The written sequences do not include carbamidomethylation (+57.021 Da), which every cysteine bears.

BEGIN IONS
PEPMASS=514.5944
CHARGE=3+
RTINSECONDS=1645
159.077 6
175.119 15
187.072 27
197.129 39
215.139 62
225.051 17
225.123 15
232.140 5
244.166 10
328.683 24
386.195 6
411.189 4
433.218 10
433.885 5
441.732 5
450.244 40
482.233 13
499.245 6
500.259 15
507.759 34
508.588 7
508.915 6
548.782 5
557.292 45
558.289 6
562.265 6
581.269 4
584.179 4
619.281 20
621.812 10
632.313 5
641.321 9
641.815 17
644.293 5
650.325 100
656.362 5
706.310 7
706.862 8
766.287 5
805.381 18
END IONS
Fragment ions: y1 = 175.119, y4 = 500.259, y5 = 656.362, y5++ = 328.683, y7++ = 450.244, y8++ = 507.759, y9++ = 557.292, y10++ = 621.812, y11++ = 650.325, y11+++ = 433.885, y12++ = 706.862, b7++ = 386.195, y7-NH3++ = 441.732, y8-NH3++ = 499.245, y9-NH3++ = 548.782, y11-H2O++ = 641.321, y11-NH3++ = 641.815, b2-H2O = 225.123, b4-H2O = 411.189, a2 = 215.139, p-H2O+++ = 508.588, p-NH3+++ = 508.915, int(GE-CO) = 159.077, int(GE) = 187.072
Ranking:
#1 ELGEVDKDRPNNR, probability 99%
Modifications: none
Chemical formula: C62H104N22O24
Explained intensity: 73%
Backbone bonds with an ion: 10 of 12
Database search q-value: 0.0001
Neutral mass: 1540.761 Da
Order taken from the database: P10-N12

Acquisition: The sample was sourced from Bombyx mori. Recorded for this sample: material: whole animal; time: egg, freshly laid (white); stage: egg. Proteins were subjected to digestion with trypsin. For these measurements the instrument was Orbitrap Exploris 480 and fragmentation was done by HCD.